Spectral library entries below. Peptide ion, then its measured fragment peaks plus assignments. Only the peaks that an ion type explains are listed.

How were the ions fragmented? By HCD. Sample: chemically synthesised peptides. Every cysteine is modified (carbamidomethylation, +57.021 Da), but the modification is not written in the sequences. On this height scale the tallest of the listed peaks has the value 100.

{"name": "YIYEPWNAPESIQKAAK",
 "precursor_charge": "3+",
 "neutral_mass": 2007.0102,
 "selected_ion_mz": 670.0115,
 "mass": [129.10, 136.08, 147.11, 218.15, 249.16, 256.14, 265.12, 277.15, 284.14, 289.19, 293.11, 398.18, 406.20, 417.28, 440.22, 469.22, 486.28, 521.80, 541.27, 545.34, 569.26, 577.96, 578.82, 671.86, 711.38, 711.88, 720.39, 745.46, 775.90, 784.91, 857.43, 857.93, 866.44, 922.98, 971.55, 1042.59, 1156.63],
 "relInt": [1, 32, 1, 2, 100, 2, 5, 41, 4, 2, 11, 4, 2, 1, 7, 4, 8, 2, 2, 1, 5, 1, 2, 3, 1, 4, 81, 1, 6, 10, 1, 2, 73, 4, 10, 3, 2],
 "annotation": ["y1-H2O", "immonium Y", "y1", "y2", "a2", "internal PW-CO", "internal YE-CO", "b2", "internal PW", "y3", "internal YE", "internal PWN", "internal IYE", "y4", "b3", "internal PWNA", "y9++", "y10++", "a4", "y5", "b4", "y15+++", "y11++", "y12++", "y13-H2O++", "y13-NH3++", "y13++", "y7", "y14-H2O++", "y14++", "y15-H2O++", "y15-NH3++", "y15++", "y16++", "y9", "y10", "y11"]}
Conf.: 99%

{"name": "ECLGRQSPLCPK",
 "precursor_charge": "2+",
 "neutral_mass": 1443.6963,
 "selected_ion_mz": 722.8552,
 "mass": [102.05, 129.10, 130.09, 133.04, 147.11, 183.15, 211.14, 226.16, 244.17, 272.07, 290.08, 385.16, 387.17, 404.20, 407.19, 455.72, 614.33, 658.34, 803.39, 813.37, 831.38, 1013.52, 1025.52, 1041.52, 1173.56, 1184.53, 1201.54, 1202.55],
 "relInt": [7, 45, 14, 27, 41, 8, 7, 27, 100, 9, 15, 6, 6, 26, 11, 6, 7, 7, 7, 14, 23, 53, 12, 37, 49, 6, 12, 15],
 "annotation": ["a1", "y1-H2O", "y1-NH3", "immonium C(cam)", "y1", "internal PL-CO", "internal PL", "y2-H2O", "y2", "b2-H2O", "b2", "b3-H2O", "y3-NH3", "y3", "b7-H2O++", "b8-H2O++", "y5", "y11++", "a7", "b7-H2O", "b7", "a9", "y9-NH3", "b9", "a10", "b10-NH3", "b10", "b10 M+1"]}
Conf.: 99%